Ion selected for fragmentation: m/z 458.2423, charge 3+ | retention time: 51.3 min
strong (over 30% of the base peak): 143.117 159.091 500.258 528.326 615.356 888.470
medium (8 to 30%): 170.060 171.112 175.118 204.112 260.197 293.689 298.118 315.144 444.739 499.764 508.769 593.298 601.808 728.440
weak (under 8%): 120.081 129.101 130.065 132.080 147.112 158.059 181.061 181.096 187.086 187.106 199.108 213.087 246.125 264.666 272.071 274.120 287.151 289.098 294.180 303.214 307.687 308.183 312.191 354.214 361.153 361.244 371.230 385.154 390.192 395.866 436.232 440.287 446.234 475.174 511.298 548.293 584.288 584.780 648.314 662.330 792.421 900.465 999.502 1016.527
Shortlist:
- GIWQC[Carbamidomethyl]LSPQKR	confident
Modifications: carbamidomethylation on C5
Formula: C60H97N19O16S
Theoretical neutral mass: 1371.7081 Da
Intensity explained: 72%
Bonds covered: 8 of 10
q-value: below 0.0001
Source protein: RPE-retinal G protein-coupled receptor (RGR, P47804)
Species: Homo sapiens
Marked peaks:
175.118  y1
303.214  y2
528.326  y4
264.666  y4^2+
615.356  y5
308.183  y5^2+
728.440  y6
888.470  y7
444.739  y7^2+
1016.527  y8
508.769  y8^2+
601.808  y9^2+
171.112  b2
511.298  y4-NH3
999.502  y8-NH3
499.764  y8-H2O^2+
500.258  y8-NH3^2+
593.298  y9-NH3^2+
143.117  a2
246.125  int C[Carbamidomethyl]L-CO
274.120  int C[Carbamidomethyl]L
287.151  int WQ-CO
289.098  int QC[Carbamidomethyl]
315.144  int WQ
354.214  int PQK
361.153  int C[Carbamidomethyl]LS
475.174  int WQC[Carbamidomethyl]
159.091  imm W

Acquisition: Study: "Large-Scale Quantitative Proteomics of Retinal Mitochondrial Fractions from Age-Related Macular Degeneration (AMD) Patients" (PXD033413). Organism(s): Homo sapiens. RPE pellets freeze/thawed, differential centrifugation to organelle-enriched fraction; surfactant cocktail extraction, precipitation, on-pellet tryptic digestion; nano-LC (65 cm C18, 180 min) Orbitrap Fusion Lumos DDA, HCD, 240k MS1 (IonStar label-free). The sample: material: retinal pigment epithelium, organelle-enriched fraction; clinical group: no AMD (Minnesota Grading System stage 1). Peptides were generated by digestion with trypsin. Instrument of acquisition: Orbitrap Fusion Lumos.